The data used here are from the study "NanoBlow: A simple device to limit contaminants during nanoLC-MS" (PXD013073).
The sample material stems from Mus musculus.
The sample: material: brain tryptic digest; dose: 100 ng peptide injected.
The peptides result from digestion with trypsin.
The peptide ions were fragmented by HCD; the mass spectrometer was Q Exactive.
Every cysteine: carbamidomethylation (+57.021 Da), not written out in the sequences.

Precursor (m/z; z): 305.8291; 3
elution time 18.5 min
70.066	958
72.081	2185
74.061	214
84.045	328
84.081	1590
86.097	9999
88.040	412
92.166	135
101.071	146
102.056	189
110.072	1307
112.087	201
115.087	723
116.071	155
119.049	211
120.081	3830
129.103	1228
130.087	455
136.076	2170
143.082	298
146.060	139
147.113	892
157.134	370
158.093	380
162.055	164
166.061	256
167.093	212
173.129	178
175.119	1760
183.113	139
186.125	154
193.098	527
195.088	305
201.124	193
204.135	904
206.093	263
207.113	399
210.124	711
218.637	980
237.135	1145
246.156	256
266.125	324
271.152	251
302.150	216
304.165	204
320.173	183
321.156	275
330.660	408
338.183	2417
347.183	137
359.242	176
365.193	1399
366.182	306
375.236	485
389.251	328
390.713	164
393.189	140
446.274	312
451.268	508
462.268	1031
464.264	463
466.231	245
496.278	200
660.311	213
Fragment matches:
147.11	y1
74.06	y1^2
204.14	y2
466.23	y4
302.15	y5^2
660.31	y6
330.66	y6^2
366.18	y7^2
129.10	y1-18
130.09	y1-17
186.13	y2-18
393.19	y8-17^2
157.13	a2
115.09	internal AA-28
143.08	internal AA
167.09	internal GH-28
195.09	internal GH
266.13	internal AGH
84.08	K-17 immonium
86.10	L/I immonium
88.04	D immonium
110.07	H immonium
120.08	F immonium
Putative IDs:
  LAAGHFDGK [firm, 99%]
PTMs: none
Formula: C41H62N12O12
Calculated mass: 914.4610 Da
Precursor mass error: +4.9 ppm
Matched intensity: 52%
Species: Mus musculus
Residues whose order the peaks leave open: L1-A2, F6-D7